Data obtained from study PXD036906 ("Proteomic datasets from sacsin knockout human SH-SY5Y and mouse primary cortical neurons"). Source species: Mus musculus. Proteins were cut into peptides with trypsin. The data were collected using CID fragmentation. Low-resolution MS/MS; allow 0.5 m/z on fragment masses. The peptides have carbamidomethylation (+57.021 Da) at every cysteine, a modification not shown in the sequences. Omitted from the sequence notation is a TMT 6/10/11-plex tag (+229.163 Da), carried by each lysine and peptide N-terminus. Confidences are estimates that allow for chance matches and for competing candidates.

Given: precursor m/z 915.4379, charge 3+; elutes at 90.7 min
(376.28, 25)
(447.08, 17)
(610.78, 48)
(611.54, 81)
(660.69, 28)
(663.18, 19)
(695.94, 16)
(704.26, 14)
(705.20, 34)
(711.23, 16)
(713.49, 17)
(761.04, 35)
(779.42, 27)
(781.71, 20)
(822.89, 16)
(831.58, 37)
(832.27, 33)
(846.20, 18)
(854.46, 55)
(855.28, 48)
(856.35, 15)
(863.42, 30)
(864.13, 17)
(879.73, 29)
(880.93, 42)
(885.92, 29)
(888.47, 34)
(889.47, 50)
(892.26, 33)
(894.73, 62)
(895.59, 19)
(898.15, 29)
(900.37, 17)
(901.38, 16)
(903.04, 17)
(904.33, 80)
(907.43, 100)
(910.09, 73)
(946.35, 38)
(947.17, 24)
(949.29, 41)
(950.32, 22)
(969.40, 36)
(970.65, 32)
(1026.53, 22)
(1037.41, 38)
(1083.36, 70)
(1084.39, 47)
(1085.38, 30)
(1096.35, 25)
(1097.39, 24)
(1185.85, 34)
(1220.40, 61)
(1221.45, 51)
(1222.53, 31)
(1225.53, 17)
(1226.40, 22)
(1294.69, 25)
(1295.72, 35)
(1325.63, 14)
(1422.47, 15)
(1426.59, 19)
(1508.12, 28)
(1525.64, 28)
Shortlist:
  CFQNLGFEVTVHNDCSCAK: almost certain, 99%
Molecular formula: C111[13C]8H184N30[15N]2O36S3 | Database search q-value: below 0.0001 | Taxon: Mus musculus | Measured neutral mass: 2743.292 Da | Order not fixed by the main ion series: C1-N4, C15-C17
Peaks accounted for: y1 376.28, y2 447.08, y8²⁺ 610.78, y9²⁺ 660.69, b9²⁺ 663.18, b10-H2O²⁺ 704.26, y10²⁺ 711.23, b10²⁺ 713.49, b4 779.42, b12²⁺ 831.58, y5 854.46, b13²⁺ 888.47, b5 892.26, y13²⁺ 898.15, b14²⁺ 946.35, b6 949.29, b6 isotope 950.32, y6 969.40, y7 1083.36, y7 isotope 1084.39, b7 1096.35, y8 1220.40, y8 isotope 1221.45, b8 1225.53